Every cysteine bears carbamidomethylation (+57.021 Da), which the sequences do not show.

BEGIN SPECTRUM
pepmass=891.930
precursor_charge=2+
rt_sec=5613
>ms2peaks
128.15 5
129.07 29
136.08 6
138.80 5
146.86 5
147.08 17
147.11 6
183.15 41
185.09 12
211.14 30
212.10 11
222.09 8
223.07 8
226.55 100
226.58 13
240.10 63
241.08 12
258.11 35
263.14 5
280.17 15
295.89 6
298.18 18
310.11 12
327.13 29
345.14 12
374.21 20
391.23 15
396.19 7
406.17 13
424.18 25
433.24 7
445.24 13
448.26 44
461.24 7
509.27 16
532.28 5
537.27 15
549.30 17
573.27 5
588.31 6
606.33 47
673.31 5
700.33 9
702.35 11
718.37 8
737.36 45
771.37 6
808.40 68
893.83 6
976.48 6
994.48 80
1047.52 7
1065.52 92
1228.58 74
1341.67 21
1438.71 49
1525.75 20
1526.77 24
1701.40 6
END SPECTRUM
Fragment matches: 147.11 is y1 +K, 391.23 is y3 +PF, 448.26 is y4 +G, 549.30 is y5 +T, 606.33 is y6 +G, 737.36 is y7 +M, 808.40 is y8 +A, 994.48 is y9 +W, 1065.52 is y10 +A, 1228.58 is y11 +Y, 1341.67 is y12 +L, 1438.71 is y13 +P, 1525.75 is y14 +S, 258.11 is b2 +EQ, 345.14 is b3 +S, 374.21 is y3-NH3, 532.28 is y5-NH3, 588.31 is y6-H2O, 396.19 is y8-NH3(2+), 976.48 is y9-H2O, 1047.52 is y10-H2O, 240.10 is b2-H2O, 241.08 is b2-NH3, 327.13 is b3-H2O, 424.18 is b4-H2O, 537.27 is b5-H2O, 700.33 is b6-H2O, 771.37 is b7-H2O, 183.15 is PL-CO internal, 185.09 is SP internal, 211.14 is PL internal, 280.17 is SPL-H2O internal, 298.18 is SPL internal, 445.24 is PLYA internal, 136.08 is imm(Y), 1526.77 is y14 M+1
Candidates: {"EQSPLYAWAMGTGPFK": "high"}
Intensity explained: 76% | Bonds covered: 13 of 15 | Residues the ladder does not order: E1-Q2, P14-F15

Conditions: Recorded for this sample: organism: Fervidobacterium sp; strain: DSM 21710; genome: CP126500. Protease for the digest: trypsin. Data were collected on Orbitrap Exploris 480.